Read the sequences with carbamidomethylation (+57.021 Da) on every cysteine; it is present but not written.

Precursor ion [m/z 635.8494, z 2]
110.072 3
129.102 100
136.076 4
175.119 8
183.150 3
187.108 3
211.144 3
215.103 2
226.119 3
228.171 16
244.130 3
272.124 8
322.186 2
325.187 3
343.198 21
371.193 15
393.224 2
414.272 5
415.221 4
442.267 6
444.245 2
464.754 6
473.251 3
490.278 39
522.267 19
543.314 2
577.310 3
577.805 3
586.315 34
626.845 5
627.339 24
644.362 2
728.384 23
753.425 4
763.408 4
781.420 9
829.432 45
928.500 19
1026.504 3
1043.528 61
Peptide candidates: {"VKDVTTHPAFR": "almost certain"}
Bonds covered: 10 of 10
Organism: Photorhabdus laumondii
Observed mass: 1269.684 Da
Fragment assignments: 175.119 y1, 322.186 y2, 393.224 y3, 490.278 y4, 627.339 y5, 728.384 y6, 829.432 y7, 415.221 y7++, 928.500 y8, 464.754 y8++, 1043.528 y9, 522.267 y9++, 586.315 y10++, 228.171 b2, 343.198 b3, 442.267 b4, 543.314 b5, 644.362 b6, 781.420 b7, 473.251 y4-NH3, 1026.504 y9-NH3, 577.310 y10-H2O++, 577.805 y10-NH3++, 211.144 b2-NH3, 325.187 b3-H2O, 763.408 b7-H2O, 414.272 a4, 753.425 a7, 626.845 p-H2O++, 187.108 int. DV-CO, 215.103 int. DV, 244.130 int. KD, 444.245 int. KDVT, 110.072 Imm-H

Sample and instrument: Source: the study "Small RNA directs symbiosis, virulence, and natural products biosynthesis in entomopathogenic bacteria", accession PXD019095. Taxonomy: Photorhabdus laumondii. For digestion, trypsin was used. Data were collected on Q Exactive.